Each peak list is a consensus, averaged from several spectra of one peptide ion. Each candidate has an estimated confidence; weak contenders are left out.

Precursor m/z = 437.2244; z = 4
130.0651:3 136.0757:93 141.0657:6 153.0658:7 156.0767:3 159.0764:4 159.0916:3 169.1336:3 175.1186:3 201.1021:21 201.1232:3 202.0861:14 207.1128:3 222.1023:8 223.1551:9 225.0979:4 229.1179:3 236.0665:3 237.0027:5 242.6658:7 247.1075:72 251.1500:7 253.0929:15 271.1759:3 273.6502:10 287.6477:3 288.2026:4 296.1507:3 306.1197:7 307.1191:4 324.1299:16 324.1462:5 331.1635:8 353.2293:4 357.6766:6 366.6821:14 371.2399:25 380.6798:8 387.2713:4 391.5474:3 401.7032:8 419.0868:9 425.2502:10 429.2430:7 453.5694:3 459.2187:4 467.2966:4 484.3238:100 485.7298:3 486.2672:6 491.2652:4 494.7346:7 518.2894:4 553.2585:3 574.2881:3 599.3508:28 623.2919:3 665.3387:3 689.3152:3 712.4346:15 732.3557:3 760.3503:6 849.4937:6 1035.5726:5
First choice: E(pyro)YADHIWHIDPVRL
Est. probability: 99%
Next best: none found
PTMs: cyclisation to pyroglutamate on E1
Formula: C82H116N22O21
Matched intensity: 66%
Backbone bonds with an ion: 9 of 13
Protein's organism: Escherichia coli
Order not fixed by the main ion series: E1-Y2, A3-D4, H5-I6, R13-L14
Labelled peaks: imm. Y (136.0757), imm. W (159.0916), internal ID-28 (201.1232), internal HI-28 (223.1551), internal DH-28 (225.0979), internal ID (229.1179), y4(2+) (242.6658), a2 (247.1075), internal HI (251.1500), internal DH (253.0929), y2-17 (271.1759), y2 (288.2026), internal WH-28 (296.1507), internal ADH (324.1299), internal WH (324.1462), internal PVR (353.2293), y3 (387.2713), y7(2+) (425.2502), y10(3+) (429.2430), y4-17 (467.2966), y4 (484.3238), y12(3+) (491.2652), y8(2+) (518.2894), internal HIWH (574.2881), y5 (599.3508), y6 (712.4346), y7 (849.4937), y8 (1035.5726)

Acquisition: The specimen is from Escherichia coli. Fragmentation was done with HCD.